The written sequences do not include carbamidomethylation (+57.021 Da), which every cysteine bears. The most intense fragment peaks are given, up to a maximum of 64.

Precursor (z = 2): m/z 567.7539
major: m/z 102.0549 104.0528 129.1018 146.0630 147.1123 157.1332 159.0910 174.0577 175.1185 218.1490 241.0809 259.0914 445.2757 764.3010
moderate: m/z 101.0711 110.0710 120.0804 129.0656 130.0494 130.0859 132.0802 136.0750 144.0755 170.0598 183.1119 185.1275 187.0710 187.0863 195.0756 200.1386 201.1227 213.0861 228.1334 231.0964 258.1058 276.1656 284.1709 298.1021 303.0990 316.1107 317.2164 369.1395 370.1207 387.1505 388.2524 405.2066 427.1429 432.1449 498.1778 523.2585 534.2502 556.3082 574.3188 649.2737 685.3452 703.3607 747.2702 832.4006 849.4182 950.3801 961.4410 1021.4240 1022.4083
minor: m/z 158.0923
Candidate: (+42.01)-MEEEEGAVAK
Reliability: 99%
Alternatives: none found
Modifications: acetylation on the N-terminus
Molecular formula: C46H75N11O20S
Theoretical neutral mass: 1133.4911 Da
Precursor mass error: +1.9 ppm
Intensity explained: 50%
Source protein: Mitogen-activated protein kinase kinase kinase 10 (MAP3K10, Q02779)
Species: Homo sapiens
Order taken from the database: none
Ions assigned: 147.1123 -> y1 +K; 218.1490 -> y2 +A; 317.2164 -> y3 +V; 388.2524 -> y4 +A; 445.2757 -> y5 +G; 574.3188 -> y6 +E; 703.3607 -> y7 +E; 832.4006 -> y8 +E; 961.4410 -> y9 +E; 174.0577 -> b1 +(+42.01)-M; 303.0990 -> b2 +E; 432.1449 -> b3 +E; 129.1018 -> y1-H2O; 130.0859 -> y1-NH3; 200.1386 -> y2-H2O; 201.1227 -> y2-NH3; 556.3082 -> y6-H2O; 685.3452 -> y7-H2O; 146.0630 -> a1; 228.1334 -> int(GAV); 258.1058 -> int(EGA); 298.1021 -> int(EEG-H2O); 316.1107 -> int(EEG); 387.1505 -> int(EEGA); 102.0549 -> E immonium; 104.0528 -> M immonium

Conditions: Sample organism: Homo sapiens. The enzyme used for digestion was trypsin. Spectra were acquired by HCD fragmentation.